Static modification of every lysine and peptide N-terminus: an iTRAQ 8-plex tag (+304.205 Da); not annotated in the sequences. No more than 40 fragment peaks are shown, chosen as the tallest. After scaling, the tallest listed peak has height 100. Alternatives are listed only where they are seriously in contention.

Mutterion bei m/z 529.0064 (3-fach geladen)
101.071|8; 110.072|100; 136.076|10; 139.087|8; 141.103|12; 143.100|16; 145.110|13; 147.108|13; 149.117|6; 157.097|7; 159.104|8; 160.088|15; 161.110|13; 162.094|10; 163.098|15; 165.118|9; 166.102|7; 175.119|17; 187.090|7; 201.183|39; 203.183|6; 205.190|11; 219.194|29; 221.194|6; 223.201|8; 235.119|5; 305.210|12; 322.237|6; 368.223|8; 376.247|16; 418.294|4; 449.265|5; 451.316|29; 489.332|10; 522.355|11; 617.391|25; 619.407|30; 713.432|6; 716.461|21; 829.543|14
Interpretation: ALQVLHPAK (99%)
Modified residues: only the fixed ones; Elemental formula: C59[13C]14H125N19[15N]2O17; Calculated mass: 1583.9973 Da; Share of listed intensity explained: 47%; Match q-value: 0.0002; From protein: Glycerophosphodiester phosphodiesterase 1 (A0A3Q1GJ84)
Annotation: imm(Q) (101.07) | imm(H) (110.07) | int(HP) (235.12) | cleaved tag (305.21) | b1 (376.25) | y1 (451.32) | b2 (489.33) | y2 (522.36) | b3 (617.39) | y3 (619.41) | b4 (716.46) | b5 (829.54)

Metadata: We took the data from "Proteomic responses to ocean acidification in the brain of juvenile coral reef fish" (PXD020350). The analysed material came from Acanthochromis polyacanthus. Sample conditions: material: whole brain; time: juvenile, 5 weeks old; extract: protein, tryptic peptides, SCX fractionated; mixed channels: control and elevated CO2 (short-term, long-term, inter-generational) for sensitive and tolerant parental phenotypes. Protease for the digest: trypsin. MS instrument: Q Exactive HF.